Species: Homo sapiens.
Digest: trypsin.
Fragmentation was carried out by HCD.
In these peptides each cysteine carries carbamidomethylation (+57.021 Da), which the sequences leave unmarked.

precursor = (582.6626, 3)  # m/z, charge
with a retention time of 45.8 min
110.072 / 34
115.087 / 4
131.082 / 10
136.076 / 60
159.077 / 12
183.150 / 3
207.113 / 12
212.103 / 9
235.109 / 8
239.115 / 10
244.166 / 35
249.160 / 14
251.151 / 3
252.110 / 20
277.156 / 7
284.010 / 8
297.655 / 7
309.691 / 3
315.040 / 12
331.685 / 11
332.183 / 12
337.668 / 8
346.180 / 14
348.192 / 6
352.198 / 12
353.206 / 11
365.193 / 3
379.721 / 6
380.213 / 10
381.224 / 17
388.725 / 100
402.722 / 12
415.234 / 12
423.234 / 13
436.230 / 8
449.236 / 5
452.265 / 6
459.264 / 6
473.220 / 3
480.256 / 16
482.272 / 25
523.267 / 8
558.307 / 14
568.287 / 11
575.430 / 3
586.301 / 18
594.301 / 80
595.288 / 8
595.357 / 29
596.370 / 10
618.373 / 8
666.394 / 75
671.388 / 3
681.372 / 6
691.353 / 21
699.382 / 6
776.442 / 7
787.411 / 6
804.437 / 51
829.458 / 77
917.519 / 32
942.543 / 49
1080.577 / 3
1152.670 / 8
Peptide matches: {"ASAIHNPIIYAITHPK": "near certain"}
Monoisotopic mass: 1744.9624 Da
Bond coverage: 11 of 15
From protein: Melanopsin (OPN4, Q9UHM6)
Protein's organism: Homo sapiens
Measured neutral mass: 1744.966 Da
Order not fixed by the main ion series: A1-S2, A3-H5, P15-K16
Peak labels: immonium H at 110.072 | a_2+ at 131.082 | immonium Y at 136.076 | b_2+ at 159.077 | internal-YA-CO at 207.113 | b_3-H2O+ at 212.103 | internal-YA at 235.109 | internal-TH at 239.115 | y_2+ at 244.166 | internal-IY-CO at 249.160 | internal-IH at 251.151 | internal-HN at 252.110 | internal-IY at 277.156 | b_6++ at 297.655 | b_7-NH3++ at 337.668 | b_7++ at 346.180 | internal-IYA at 348.192 | internal-ITH at 352.198 | internal-IHN at 365.193 | y_3+ at 381.224 | b_8++ at 402.722 | y_7++ at 415.234 | internal-AITH at 423.234 | internal-AIHN at 436.230 | a_5+ at 452.265 | b_9++ at 459.264 | b_5+ at 480.256 | y_4+ at 482.272 | b_6+ at 594.301 | y_5+ at 595.357 | y_6+ at 666.394 | b_7+ at 691.353 | a_8+ at 776.442 | b_8-NH3+ at 787.411 | b_8+ at 804.437 | y_7+ at 829.458 | b_9+ at 917.519 | y_8+ at 942.543 | b_10+ at 1080.577 | y_10+ at 1152.670